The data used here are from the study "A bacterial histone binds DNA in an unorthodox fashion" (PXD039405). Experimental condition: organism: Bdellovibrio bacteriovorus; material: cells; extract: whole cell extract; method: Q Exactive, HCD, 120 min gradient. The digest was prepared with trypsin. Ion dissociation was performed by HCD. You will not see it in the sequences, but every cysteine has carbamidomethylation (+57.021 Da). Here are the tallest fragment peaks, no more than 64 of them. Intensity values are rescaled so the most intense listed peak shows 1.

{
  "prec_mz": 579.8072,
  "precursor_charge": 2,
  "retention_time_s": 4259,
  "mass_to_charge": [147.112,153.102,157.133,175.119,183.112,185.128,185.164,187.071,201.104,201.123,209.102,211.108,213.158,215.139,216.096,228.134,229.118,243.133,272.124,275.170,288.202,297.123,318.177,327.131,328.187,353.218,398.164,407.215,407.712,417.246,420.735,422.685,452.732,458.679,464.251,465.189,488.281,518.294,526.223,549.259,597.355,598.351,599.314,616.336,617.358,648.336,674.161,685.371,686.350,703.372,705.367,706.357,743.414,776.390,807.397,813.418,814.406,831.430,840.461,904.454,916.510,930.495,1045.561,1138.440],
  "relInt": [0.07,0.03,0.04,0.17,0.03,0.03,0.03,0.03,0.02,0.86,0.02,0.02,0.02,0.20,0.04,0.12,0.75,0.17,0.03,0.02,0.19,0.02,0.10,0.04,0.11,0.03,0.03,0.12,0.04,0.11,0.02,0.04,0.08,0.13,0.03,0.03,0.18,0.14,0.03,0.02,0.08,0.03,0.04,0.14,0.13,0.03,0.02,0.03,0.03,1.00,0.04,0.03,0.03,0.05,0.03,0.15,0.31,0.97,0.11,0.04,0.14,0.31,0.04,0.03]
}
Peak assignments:
ion	m/z
y1	175.119
y2	288.202
y3	417.246
y4	488.281
y5	616.336
y6	703.372
y7	831.430
y8	930.495
b2	229.118
b3	328.187
y5-NH3	599.314
y6-H2O	685.371
y6-NH3	686.350
y7-H2O	813.418
y7-NH3	814.406
y7-H2O²⁺	407.215
y7-NH3²⁺	407.712
b2-H2O	211.108
a2	201.123
internal-LV-CO	185.164
internal-LV	213.158
internal-EI-CO	215.139
internal-QS	216.096
internal-VQ	228.134
internal-EI	243.133
Proposed sequence: DLVQSQAEIR
Confidence: 99%
Could also be: none
Modified residues: none
Calculated mass: 1157.6041 Da
Error: -3.6 ppm
Cleavages seen: 8 of 9
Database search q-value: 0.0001
Species: Bdellovibrio bacteriovorus
Order taken from the database: D1-L2
Likely interfering peptide: ALAPTAEALM(+15.99)R, 2+, precursor 580.31. Ions: b2 185.128, b4 353.218, y6 706.357, y7 807.397, y8 904.454